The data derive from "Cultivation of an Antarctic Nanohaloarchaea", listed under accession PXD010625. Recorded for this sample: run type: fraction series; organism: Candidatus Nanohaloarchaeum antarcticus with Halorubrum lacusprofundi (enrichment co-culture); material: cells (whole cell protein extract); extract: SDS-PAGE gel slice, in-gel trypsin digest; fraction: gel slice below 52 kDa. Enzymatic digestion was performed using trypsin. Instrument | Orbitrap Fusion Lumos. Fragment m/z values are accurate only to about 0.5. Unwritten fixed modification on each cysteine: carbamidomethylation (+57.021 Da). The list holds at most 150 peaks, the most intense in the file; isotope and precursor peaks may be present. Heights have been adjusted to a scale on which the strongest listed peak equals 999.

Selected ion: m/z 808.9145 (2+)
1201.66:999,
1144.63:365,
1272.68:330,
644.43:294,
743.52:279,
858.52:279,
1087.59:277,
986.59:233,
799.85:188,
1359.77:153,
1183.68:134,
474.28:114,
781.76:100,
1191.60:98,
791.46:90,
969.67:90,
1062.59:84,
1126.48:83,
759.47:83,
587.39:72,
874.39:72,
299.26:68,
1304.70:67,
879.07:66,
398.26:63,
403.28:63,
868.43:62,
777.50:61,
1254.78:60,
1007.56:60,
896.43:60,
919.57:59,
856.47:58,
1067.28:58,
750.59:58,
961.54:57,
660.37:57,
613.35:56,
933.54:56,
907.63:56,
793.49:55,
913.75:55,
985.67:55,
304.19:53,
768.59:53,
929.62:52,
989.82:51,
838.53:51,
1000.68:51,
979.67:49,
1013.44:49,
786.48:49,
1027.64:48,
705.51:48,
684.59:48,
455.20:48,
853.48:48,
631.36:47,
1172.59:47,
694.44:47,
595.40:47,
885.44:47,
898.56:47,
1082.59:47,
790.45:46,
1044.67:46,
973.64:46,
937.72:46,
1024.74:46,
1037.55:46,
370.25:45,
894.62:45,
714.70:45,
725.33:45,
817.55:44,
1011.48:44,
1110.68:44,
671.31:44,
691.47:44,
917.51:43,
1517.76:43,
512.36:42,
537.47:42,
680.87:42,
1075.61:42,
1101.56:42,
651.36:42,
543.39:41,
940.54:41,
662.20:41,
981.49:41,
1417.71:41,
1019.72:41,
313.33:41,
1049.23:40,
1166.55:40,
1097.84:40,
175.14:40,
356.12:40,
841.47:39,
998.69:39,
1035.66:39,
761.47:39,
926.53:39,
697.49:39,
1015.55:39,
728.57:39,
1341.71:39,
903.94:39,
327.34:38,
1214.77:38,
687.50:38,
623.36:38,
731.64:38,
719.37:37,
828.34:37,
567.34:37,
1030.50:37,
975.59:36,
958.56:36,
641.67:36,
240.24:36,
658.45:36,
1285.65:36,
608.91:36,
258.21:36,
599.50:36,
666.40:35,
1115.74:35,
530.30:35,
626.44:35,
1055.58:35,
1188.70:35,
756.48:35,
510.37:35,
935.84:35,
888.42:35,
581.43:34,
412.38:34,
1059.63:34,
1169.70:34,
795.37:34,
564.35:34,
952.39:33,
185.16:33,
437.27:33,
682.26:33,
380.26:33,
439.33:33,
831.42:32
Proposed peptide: VGTSAGGTQDVGLAVER
Reliability: confident
Mods: none | Chemical formula: C66H113N21O26 | Calculated monoisotopic mass: 1615.8166 Da | Precursor error: -1.3 ppm | Explained intensity: 47% | Cleavages seen: 15 of 16 | Observed mass: 1615.814 Da | Order not shown by the fragments: G2-T3
Fragment assignments: 1201.66 [y12]; 1144.63 [y11]; 1272.68 [y13]; 644.43 [y6]; 743.52 [y7]; 858.52 [y8]; 1087.59 [y10]; 986.59 [y9]; 799.85 [parent-H2O(2+)]; 1359.77 [y14]; 1183.68 [y12-H2O]; 474.28 [y4]; 1126.48 [b13-NH3]; 759.47 [b9 or y16(2+)]; 587.39 [y5]; 874.39 [b10]; 398.26 [b5-H2O]; 403.28 [y3]; 856.47 [b10-H2O]; 613.35 [b8-H2O]; 304.19 [y2]; 1013.44 [b12-NH3]; 455.20 [b6-H2O]; 631.36 [b8]; 1517.76 [y16]; 512.36 [b7-H2O]; 175.14 [y1]; 841.47 [y8-NH3]; 1341.71 [y14-H2O]; 1030.50 [b12]; 240.24 [b3-H2O]; 258.21 [b3]; 530.30 [b7]; 626.44 [y6-H2O]